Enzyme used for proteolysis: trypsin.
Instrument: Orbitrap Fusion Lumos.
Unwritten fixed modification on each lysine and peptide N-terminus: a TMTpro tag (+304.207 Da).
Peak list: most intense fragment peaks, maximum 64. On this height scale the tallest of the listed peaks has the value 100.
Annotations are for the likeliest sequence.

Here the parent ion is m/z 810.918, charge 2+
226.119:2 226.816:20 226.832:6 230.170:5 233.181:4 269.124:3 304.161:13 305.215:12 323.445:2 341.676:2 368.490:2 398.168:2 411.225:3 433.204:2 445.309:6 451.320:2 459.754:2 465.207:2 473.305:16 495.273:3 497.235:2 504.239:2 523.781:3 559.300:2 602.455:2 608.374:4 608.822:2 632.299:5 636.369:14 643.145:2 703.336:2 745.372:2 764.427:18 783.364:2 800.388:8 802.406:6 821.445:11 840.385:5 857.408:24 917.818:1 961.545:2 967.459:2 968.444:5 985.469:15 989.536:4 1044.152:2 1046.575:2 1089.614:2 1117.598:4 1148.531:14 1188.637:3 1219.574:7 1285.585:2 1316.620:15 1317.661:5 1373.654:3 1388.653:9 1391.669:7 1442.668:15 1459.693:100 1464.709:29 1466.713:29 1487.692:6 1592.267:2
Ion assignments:
304.16: y2 +ER
433.20: y3 +E
504.24: y4 +A
632.30: y6 +GA
703.34: y7 +A
800.39: y8 +P
857.41: y9 +G
985.47: y10 +Q
1148.53: y11 +Y
1219.57: y12 +A
473.31: b2 +PA
636.37: b3 +Y
764.43: b4 +Q
821.45: b5 +G
989.54: b7 +PA
1117.60: b9 +GA
1188.64: b10 +A
1317.66: b11 +E
783.36: y8-17
840.39: y9-17
967.46: y10-18
968.44: y10-17
445.31: a2
608.37: a3
961.55: a7
802.41: precursor-17^2
226.12: GPA internal
497.24: PAGAAE internal
305.22: whole tag
Match: PAYQGPAGAAEER, firm
Modified residues: only the fixed ones
Monoisotopic mass: 1619.8228 Da
Bonds covered: 10 of 12
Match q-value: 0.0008
Stretches of unproven order: G8-A9, E12-R13